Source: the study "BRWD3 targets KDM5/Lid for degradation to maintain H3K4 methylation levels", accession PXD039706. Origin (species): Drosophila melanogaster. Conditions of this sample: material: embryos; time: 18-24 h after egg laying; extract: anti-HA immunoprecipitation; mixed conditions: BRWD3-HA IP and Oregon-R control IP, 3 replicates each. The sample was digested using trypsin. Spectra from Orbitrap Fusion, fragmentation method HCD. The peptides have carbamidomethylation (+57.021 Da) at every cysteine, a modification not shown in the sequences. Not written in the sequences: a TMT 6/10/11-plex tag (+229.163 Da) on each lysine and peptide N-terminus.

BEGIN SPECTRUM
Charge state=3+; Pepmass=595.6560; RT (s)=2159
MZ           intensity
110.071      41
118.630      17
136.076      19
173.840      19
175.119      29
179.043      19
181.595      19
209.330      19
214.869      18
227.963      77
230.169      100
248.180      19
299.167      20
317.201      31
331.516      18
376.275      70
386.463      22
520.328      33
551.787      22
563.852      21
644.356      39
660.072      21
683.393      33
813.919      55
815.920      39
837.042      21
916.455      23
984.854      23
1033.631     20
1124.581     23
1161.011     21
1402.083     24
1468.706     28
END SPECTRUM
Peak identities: Imm-Y (136.08); intact tag (230.17); b1 (317.20); y1 (376.28); y3 (520.33); b9++ (551.79); b4-NH3 (644.36); y4 (683.39); y9 (1124.58)
Top hit: STSRPAGSEYGSK, fairly high
PTMs: only the fixed ones; Elemental formula: C70[13C]8H127N19[15N]2O26; Calculated monoisotopic mass: 1783.9470 Da; Error: -0.5 ppm; Matched intensity: 37%; Backbone bonds with an ion: 5 of 12; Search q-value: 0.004; Precursor neutral mass: 1783.946 Da